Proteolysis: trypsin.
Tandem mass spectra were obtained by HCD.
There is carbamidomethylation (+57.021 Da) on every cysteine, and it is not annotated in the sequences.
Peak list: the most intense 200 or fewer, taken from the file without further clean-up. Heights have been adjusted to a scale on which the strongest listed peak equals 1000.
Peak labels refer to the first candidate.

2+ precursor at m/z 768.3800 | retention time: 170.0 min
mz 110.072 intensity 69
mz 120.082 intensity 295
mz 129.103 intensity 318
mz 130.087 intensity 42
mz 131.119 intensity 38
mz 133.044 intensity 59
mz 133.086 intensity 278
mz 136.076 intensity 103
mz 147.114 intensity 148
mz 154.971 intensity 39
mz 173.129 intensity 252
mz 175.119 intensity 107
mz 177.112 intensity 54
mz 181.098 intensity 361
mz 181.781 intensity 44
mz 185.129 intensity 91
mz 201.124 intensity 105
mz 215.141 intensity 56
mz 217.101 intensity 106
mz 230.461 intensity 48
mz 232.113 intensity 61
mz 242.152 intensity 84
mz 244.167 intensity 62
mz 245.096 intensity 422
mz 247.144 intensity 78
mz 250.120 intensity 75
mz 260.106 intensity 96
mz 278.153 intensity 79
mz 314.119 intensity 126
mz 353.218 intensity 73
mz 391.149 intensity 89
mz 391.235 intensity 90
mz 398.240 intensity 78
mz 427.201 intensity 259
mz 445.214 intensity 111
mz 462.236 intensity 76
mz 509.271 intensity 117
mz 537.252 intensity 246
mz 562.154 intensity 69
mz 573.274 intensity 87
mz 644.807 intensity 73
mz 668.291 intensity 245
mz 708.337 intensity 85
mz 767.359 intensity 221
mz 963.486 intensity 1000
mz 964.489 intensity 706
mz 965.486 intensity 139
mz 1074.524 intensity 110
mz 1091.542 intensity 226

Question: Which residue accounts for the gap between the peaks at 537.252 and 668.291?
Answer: Difference 131.039, in line with methionine (M) (residue mass 131.040).

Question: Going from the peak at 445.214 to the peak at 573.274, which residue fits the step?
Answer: The peaks are 128.060 apart, matching glutamine (Q) with residue mass 128.059.

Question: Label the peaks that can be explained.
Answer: y1 at 147.114, y2 at 278.153, y4 at 537.252, y5 at 668.291, y8 at 963.486, y9 at 1091.542, b2 at 245.096, b4 at 445.214, b5 at 573.274, y1-H2O at 129.103, y1-NH3 at 130.087, y9-NH3 at 1074.524, b2-CH4SO at 181.098, b3-H2O at 314.119, b4-H2O at 427.201, b5-CH4SO at 509.271, a2 at 217.101, int SL-CO at 173.129, int SL at 201.124, int CV-CO at 232.113, int LQ at 242.152, int CV at 260.106, int VMC at 391.149, immonium C(cam) at 133.044, y8 13C at 964.489, y8 13C2 at 965.486

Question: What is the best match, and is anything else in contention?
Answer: M(+15.99)PSLQPVVMCVMK (confidence 99%)

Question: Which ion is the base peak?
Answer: The peak at m/z 963.486 is assigned to y8, which represents the last 8 residues (PVVMCVMK), charge 1+.

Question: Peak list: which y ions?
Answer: y1, y2, y4, y5, y8 and y9.